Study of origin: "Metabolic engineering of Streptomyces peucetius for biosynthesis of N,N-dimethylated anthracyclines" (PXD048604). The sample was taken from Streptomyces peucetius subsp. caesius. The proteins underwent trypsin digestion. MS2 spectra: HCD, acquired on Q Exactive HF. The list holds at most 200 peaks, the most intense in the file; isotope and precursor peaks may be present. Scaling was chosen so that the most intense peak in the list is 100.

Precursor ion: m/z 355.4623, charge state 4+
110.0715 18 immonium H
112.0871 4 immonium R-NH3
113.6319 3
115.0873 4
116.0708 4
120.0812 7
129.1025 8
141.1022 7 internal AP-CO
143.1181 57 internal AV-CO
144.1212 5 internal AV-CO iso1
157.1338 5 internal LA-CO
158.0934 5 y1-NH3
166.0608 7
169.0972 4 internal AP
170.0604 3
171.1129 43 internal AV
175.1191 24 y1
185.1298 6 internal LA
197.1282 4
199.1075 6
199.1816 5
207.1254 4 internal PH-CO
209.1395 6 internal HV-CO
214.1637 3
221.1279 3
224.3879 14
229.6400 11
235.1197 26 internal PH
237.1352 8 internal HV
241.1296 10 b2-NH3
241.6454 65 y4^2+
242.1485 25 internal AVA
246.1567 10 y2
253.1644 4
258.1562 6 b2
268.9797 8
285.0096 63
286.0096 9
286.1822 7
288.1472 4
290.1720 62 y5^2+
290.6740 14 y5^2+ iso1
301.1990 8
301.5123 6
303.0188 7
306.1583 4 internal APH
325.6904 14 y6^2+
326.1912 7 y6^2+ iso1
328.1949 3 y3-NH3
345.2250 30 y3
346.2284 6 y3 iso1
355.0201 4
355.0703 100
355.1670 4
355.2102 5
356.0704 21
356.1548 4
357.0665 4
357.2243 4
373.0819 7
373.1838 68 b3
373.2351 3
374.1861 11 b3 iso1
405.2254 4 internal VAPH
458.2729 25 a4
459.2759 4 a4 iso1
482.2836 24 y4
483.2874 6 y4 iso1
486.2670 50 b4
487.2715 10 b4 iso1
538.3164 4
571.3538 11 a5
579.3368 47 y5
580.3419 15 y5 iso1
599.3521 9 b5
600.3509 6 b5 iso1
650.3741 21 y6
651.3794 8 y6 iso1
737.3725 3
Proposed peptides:
1. TRDLLAVAPHVAR	99%
PTMs: none; Elemental formula: C62H107N21O17; Error: +3.3 ppm; Backbone bonds with an ion: 10 of 12; Protein's organism: Streptomyces peucetius; Measured neutral mass: 1417.820 Da; Order taken from the database: T1-R2, A6-V7